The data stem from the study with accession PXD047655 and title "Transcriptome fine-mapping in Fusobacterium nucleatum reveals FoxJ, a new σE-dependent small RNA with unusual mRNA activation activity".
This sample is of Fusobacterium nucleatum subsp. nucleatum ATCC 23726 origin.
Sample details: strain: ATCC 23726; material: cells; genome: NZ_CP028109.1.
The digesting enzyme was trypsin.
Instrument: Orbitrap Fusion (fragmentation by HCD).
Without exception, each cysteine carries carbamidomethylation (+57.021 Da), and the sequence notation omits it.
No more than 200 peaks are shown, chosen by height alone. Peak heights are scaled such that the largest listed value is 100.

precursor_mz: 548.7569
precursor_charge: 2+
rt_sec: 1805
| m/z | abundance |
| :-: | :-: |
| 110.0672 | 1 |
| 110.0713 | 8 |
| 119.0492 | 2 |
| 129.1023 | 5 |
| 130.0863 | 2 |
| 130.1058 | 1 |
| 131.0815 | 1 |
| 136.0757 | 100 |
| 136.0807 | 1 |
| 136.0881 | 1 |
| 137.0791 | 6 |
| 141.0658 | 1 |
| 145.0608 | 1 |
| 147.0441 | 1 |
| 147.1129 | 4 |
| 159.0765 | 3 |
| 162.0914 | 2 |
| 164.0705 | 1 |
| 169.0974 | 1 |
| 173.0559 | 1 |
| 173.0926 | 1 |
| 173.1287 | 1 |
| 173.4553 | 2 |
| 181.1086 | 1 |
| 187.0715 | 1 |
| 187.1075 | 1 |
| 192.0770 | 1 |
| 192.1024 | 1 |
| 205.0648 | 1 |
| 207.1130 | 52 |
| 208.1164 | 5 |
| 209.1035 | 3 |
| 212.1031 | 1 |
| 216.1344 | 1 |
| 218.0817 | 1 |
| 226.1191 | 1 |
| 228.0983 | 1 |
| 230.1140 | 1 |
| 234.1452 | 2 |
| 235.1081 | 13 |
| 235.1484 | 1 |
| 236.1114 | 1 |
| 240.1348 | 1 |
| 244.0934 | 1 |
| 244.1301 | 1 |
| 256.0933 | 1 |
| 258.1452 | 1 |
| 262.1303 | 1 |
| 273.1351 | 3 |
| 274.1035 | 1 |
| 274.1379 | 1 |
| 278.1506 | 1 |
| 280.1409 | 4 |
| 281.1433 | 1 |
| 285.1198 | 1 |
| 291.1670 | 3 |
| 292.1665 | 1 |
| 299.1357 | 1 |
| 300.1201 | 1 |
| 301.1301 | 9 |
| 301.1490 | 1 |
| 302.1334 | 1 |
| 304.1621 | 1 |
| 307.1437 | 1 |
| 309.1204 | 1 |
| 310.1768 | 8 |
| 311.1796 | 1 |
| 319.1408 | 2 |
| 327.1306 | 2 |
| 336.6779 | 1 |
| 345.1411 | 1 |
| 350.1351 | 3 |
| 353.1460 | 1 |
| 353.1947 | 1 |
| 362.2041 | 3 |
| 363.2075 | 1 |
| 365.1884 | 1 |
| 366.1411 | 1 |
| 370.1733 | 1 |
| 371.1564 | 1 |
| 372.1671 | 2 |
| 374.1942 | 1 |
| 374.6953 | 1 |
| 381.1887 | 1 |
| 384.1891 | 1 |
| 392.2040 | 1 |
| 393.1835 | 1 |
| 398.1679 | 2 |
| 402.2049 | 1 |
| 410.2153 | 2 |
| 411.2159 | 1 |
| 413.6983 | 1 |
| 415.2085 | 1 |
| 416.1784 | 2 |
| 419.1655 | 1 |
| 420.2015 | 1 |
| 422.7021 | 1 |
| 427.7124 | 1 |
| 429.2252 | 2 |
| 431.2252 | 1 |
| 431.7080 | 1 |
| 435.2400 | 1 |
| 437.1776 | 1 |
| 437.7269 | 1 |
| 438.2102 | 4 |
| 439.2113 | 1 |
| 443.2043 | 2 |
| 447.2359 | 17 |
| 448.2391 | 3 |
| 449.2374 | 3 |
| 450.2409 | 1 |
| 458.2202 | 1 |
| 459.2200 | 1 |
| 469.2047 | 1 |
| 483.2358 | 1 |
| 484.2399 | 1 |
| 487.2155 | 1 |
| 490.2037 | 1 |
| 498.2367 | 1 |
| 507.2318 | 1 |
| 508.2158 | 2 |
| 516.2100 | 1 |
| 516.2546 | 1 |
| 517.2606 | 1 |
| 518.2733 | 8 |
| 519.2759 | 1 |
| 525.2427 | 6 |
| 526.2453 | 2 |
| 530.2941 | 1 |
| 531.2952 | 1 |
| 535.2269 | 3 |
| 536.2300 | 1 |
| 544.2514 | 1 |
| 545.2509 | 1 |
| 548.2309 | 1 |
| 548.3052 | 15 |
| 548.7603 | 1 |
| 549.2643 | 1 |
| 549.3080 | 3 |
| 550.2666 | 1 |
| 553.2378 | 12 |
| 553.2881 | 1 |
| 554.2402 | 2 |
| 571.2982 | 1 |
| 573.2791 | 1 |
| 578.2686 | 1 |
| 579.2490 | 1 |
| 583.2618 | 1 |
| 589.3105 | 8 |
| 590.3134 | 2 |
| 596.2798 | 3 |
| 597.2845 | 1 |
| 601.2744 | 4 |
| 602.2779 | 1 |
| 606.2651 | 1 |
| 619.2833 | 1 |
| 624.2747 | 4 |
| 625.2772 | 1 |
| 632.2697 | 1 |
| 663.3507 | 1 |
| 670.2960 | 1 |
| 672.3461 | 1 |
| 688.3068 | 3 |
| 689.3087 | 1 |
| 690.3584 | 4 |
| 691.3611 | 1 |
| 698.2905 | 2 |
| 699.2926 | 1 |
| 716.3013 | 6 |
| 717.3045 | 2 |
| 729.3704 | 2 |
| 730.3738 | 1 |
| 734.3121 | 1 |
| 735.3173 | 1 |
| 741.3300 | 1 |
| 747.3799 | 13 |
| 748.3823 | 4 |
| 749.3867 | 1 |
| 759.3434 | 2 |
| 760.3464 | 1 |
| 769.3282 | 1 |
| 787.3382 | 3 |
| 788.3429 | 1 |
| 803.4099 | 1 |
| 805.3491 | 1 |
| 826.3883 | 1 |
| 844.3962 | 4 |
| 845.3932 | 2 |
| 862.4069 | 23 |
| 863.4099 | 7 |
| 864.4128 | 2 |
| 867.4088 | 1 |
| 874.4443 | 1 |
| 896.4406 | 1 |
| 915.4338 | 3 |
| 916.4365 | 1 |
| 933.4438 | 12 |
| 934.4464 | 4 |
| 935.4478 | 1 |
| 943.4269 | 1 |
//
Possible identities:
1. YADGTAAHYK [almost certain]
Mods: none | Calculated mass: 1095.4985 Da | Error: +0.7 ppm | Matched intensity: 72% | Backbone bonds with an ion: 9 of 9 | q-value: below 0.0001 | Protein: Thymidylate synthase (thyA, Q8RGP6) | Position in protein: 31-40 | Order not shown by the fragments: none
Explained peaks: 110.0713: imm H, 129.1023: y1-H2O, 130.0863: y1-NH3, 130.1058: y1-H2O isotope, 131.0815: internal GT-CO, 136.0757: imm Y, 137.0791: imm Y isotope, 141.0658: internal GT-H2O, 145.0608: internal DG-CO, 147.1129: y1, 159.0765: internal GT, 173.0559: internal DG, 173.0926: internal TA, 181.1086: internal AH-CO, 187.0715: internal AD, 207.1130: a2, 208.1164: a2 isotope, 209.1035: internal AH, 212.1031: internal GTA-H2O, 226.1191: internal TAA-H2O, 230.1140: internal GTA, 235.1081: b2, 236.1114: b2 isotope, 244.0934: internal ADG, 244.1301: internal TAA, 256.0933: internal DGT-H2O, 273.1351: internal HY-CO, 274.1035: internal DGT, 274.1379: internal HY-CO isotope, 280.1409: internal AAH, 281.1433: internal AAH isotope, 292.1665: y2-H2O, 301.1301: internal HY, 301.1490: internal GTAA, 302.1334: internal HY isotope, 310.1768: y2, 311.1796: y2 isotope, 336.6779: y6-H2O^2+, 345.1411: internal ADGT, 350.1351: b3, 365.1884: y7-H2O^2+, 372.1671: internal AHY, 374.1942: y7^2+, 374.6953: y7^2+ isotope, 381.1887: internal TAAH, 422.7021: y8-H2O^2+, 429.2252: y3-H2O, 431.7080: y8^2+, 443.2043: internal AAHY, 447.2359: y3, 448.2391: y3 isotope, 458.2202: y9-H2O^2+, 518.2733: y4, 519.2759: y4 isotope, 548.7603: prec^2+, 549.2643: prec^2+ isotope, 589.3105: y5, 590.3134: y5 isotope, 632.2697: b7-H2O, 672.3461: y6-H2O, 690.3584: y6, 691.3611: y6 isotope, 729.3704: y7-H2O, 730.3738: y7-H2O isotope, 747.3799: y7, 748.3823: y7 isotope, 749.3867: y7 2nd isotope, 759.3434: a8, 760.3464: a8 isotope, 769.3282: b8-H2O, 787.3382: b8, 788.3429: b8 isotope, 844.3962: y8-H2O, 845.3932: y8-H2O isotope, 862.4069: y8, 863.4099: y8 isotope, 864.4128: y8 2nd isotope, 915.4338: y9-H2O, 916.4365: y9-H2O isotope, 933.4438: y9, 934.4464: y9 isotope, 935.4478: y9 2nd isotope